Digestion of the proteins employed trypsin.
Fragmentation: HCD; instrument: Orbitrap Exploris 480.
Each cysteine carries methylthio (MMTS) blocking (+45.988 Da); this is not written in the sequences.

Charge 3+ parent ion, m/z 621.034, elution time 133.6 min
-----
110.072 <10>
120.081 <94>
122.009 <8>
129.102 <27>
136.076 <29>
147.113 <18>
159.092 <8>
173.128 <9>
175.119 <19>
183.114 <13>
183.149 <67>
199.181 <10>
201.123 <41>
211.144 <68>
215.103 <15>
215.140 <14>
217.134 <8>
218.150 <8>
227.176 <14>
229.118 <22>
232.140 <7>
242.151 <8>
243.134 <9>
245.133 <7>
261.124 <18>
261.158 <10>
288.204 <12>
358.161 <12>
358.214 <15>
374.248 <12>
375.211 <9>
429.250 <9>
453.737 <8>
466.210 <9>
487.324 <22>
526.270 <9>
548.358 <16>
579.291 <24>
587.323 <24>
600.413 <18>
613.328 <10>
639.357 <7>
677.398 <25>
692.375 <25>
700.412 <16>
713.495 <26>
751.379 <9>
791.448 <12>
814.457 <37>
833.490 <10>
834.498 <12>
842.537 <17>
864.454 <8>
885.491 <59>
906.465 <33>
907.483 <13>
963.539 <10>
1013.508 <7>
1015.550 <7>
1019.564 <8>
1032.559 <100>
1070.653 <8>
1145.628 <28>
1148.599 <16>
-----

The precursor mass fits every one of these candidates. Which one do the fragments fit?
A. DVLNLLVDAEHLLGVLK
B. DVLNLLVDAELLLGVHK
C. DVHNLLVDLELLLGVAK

Choice C, DVHNLLVDLELLLGVAK.

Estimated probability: 0.99
Labelled peaks:
201.12 y2-NH3
906.47 b8
129.10 y1-H2O
713.50 y7
692.38 b6
579.29 b5
487.32 y5
600.41 y6
147.11 y1
842.54 y8
1148.60 b10
215.10 b2
791.45 b7
358.16 internal DLE
110.07 H immonium
466.21 b4
453.74 b8 2+
218.15 y2
1019.56 b9
1070.65 y10